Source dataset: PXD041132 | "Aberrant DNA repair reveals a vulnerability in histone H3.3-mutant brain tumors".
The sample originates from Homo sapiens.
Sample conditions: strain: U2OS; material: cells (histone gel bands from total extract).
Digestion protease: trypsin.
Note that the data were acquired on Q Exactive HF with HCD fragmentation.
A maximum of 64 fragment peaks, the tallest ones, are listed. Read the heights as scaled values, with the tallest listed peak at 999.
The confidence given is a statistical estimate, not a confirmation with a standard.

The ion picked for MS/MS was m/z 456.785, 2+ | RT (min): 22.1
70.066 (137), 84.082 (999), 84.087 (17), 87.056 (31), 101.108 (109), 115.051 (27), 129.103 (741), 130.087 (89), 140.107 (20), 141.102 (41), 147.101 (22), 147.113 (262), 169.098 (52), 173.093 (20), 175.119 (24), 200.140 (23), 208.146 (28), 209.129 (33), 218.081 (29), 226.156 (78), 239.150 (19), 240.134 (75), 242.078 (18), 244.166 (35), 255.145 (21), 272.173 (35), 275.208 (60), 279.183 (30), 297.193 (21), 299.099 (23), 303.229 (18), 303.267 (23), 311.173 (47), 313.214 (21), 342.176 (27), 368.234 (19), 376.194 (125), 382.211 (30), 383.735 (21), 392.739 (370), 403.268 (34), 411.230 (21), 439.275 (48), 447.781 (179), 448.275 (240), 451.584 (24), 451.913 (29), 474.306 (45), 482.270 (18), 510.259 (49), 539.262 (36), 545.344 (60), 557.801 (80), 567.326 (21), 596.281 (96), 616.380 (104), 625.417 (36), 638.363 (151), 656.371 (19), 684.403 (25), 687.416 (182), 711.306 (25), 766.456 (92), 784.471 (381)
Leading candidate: KPAAAAGAKK
Est. probability: 99%
PTMs: none
Molecular formula: C40H73N13O11
Theoretical neutral mass: 911.5553 Da
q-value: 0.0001
Protein match: Histone H1.4 (H1-4, P10412)
Taxon: Homo sapiens
Precursor neutral mass: 911.555 Da
Ion assignments: P immonium 70.066, K-NH3 immonium 84.082, a1 101.108, y1-H2O 129.103, y1-NH3 130.087, int(PA-CO) 141.102, y1 147.113, int(PA) 169.098, int(AK) 200.140, b2-H2O 208.146, b2-NH3 209.129, b2 226.156, int(PAA) 240.134, y2 275.208, b3-H2O 279.183, b3 297.193, b8-NH3++ 311.173, b4 368.234, int(PAAAA) 382.211, b9++ 383.735, y9++ 392.739, y4 403.268, precursor-H2O++ 447.781, precursor-NH3++ 448.275, y5 474.306, y6 545.344, b7 567.326, y7 616.380, b8 638.363, y8 687.416, b9 766.456, y9 784.471
Apparently also in the isolation window: GGSDGYGSGR, charge 2, m/z 456.69; its peaks: b2 115.051, y1 175.119, y4 376.194, y5 539.262, y6 596.281, y7 711.306